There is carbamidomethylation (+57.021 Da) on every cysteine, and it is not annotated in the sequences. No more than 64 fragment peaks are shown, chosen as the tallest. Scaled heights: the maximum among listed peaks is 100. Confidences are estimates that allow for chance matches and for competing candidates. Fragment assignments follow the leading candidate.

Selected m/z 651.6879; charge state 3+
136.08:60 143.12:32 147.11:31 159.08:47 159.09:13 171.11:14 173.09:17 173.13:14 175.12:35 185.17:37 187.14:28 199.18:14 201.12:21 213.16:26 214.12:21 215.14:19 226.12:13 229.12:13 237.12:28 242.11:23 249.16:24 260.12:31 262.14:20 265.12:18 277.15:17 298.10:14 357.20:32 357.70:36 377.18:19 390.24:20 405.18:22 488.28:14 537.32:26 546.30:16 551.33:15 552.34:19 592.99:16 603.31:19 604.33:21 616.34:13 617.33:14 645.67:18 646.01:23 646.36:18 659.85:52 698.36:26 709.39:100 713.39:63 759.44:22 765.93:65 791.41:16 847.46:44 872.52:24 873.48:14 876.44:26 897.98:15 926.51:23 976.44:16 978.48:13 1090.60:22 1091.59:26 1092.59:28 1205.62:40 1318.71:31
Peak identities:
147.11	y1+ +K
262.14	y2+ +D
390.24	y3+ +K
759.44	y6+ +QQI
872.52	y7+ +L
1090.60	y9+ +SM
1205.62	y10+ +D
603.31	y10++
1318.71	y11+ +I
659.85	y11++
709.39	y12++ +V
765.93	y13++ +I
847.46	y14++ +Y
897.98	y15++ +T
159.08	b2+ +TG
260.12	b3+ +T
242.11	b3-H2O+
405.18	b4-H2O+
617.33	b6-H2O+
645.67	prec-H2O+++
646.01	prec-NH3+++
185.17	int. IV-CO
201.12	int. ID-CO
213.16	int. IV
229.12	int. ID
237.12	int. TY-CO
249.16	int. YI-CO
265.12	int. TY
277.15	int. YI
136.08	Y immonium
ID: TGTYIVIDSMLQQIKDK
Posterior probability: 0.99
Modified residues: none
Error: +6.7 ppm
Share of listed intensity explained: 56%
Bond coverage: 12 of 16
Protein's organism: Homo sapiens
Residues whose order the peaks leave open: T1-G2, S9-M10, Q12-I14

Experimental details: Taxonomy: Homo sapiens. Conditions of this sample: material: glioblastoma cell line cells. Fragmentation mode: HCD.